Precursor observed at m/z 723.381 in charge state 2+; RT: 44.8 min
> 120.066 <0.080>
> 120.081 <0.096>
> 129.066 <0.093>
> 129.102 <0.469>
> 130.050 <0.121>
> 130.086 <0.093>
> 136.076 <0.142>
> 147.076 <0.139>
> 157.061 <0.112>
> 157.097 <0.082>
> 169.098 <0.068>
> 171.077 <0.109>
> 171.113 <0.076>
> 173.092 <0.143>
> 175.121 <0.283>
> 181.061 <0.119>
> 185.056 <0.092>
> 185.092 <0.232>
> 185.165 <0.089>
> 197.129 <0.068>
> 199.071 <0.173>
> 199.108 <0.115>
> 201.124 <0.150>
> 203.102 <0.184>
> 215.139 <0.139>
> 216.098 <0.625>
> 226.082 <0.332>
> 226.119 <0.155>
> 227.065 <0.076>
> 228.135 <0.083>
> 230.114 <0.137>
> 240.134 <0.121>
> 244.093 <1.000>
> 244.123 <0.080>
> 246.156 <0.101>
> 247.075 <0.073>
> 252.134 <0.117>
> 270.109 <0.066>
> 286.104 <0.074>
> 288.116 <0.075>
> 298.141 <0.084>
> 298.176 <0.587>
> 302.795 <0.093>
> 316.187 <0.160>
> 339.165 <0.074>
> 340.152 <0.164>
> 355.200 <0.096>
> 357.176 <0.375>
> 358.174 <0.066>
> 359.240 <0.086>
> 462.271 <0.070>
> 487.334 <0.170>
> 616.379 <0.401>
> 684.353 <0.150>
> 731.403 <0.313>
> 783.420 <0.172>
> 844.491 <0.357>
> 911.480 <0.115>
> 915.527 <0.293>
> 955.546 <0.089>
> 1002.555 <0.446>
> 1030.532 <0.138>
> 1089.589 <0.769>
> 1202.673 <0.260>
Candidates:
1. NELSSALDEKIAR	almost certain
Mods: none
Theoretical neutral mass: 1444.7522 Da
Intensity explained: 52%
Backbone bonds with an ion: 11 of 12
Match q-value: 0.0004
Neutral mass: 1444.747 Da
Residues the ladder does not order: N1-E2
Interpreted peaks:
175.121 y1
201.124 internal-LS
216.098 a2
226.082 b2-H2O
227.065 b2-NH3
244.093 b2
246.156 y2
339.165 b3-H2O
340.152 b3-NH3
357.176 b3
359.240 y3
487.334 y4
616.379 y5
731.403 y6
844.491 y7
915.527 y8
1002.555 y9
1089.589 y10
1202.673 y11

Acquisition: Sample conditions: material: conidial surface peptides (trypsin shaving); medium: potato dextrose agar. Proteins were cut into peptides with trypsin. Source instrument: Q Exactive HF.